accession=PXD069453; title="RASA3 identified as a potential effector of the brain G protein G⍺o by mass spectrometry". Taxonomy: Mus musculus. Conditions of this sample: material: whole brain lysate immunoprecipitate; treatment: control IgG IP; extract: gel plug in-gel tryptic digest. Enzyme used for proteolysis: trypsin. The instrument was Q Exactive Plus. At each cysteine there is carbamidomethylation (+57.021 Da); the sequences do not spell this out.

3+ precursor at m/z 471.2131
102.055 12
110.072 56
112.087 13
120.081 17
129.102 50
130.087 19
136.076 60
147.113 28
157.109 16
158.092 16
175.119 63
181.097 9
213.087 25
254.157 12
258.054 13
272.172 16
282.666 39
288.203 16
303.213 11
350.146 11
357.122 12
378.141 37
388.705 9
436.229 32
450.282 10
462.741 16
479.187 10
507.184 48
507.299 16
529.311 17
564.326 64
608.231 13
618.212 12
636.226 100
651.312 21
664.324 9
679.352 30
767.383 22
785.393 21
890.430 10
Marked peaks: 147.11: y1; 303.21: y2; 450.28: y3; 507.30: y4; 254.16: y4++; 564.33: y5; 282.67: y5++; 679.35: y6; 388.71: y7++; 378.14: b3; 507.18: b4; 636.23: b5; 129.10: y1-H2O; 130.09: y1-NH3; 618.21: b5-H2O; 213.09: a2; 350.15: a3; 479.19: a4; 608.23: a5; 102.06: imm(E); 110.07: imm(H); 112.09: imm(R-NH3); 120.08: imm(F)
ID: [-17.0265]-QEHEEPDGGFRK [99%]
Precursor error: +0.8 ppm
Explained intensity: 63%
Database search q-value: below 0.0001
Taxon: Mus musculus
Precursor neutral mass: 1410.617 Da